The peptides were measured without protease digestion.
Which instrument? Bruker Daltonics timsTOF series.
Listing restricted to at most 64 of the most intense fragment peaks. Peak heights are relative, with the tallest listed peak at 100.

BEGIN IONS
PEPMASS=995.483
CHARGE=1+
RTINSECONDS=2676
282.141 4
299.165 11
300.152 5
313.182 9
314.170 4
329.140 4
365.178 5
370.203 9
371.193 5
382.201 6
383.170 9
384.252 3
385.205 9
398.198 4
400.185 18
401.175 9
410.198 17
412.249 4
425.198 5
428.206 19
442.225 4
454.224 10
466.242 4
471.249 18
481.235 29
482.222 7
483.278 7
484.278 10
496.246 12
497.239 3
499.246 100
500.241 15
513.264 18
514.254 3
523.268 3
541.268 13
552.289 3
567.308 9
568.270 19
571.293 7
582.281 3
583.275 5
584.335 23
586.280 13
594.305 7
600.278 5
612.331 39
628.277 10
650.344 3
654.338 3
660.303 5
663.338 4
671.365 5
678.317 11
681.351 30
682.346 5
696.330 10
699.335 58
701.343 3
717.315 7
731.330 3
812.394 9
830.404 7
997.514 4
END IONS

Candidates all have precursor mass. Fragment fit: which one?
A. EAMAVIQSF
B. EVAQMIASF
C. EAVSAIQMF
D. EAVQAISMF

Chosen: D (EAVQAISMF). Matched fragment ions of the b and y series: 1 for A, 5 for B, 5 for C and 8 for D.

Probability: 0.99
Explained peaks:
y4: 497.24
y5 +A: 568.27
y6 +Q: 696.33
b3 +EAV: 300.15
b4 +Q: 428.21
b5 +A: 499.25
b6 +I: 612.33
b8 +SM: 830.40
y6-H2O: 678.32
b4-H2O: 410.20
b5-H2O: 481.24
b5-NH3: 482.22
b6-H2O: 594.31
b7-H2O: 681.35
b7-NH3: 682.35
b8-H2O: 812.39
a5: 471.25
a6: 584.34
internal-AVQ: 299.17
internal-QAI: 313.18
internal-AVQA: 370.20
internal-VQAI: 412.25
b5 iso1: 500.24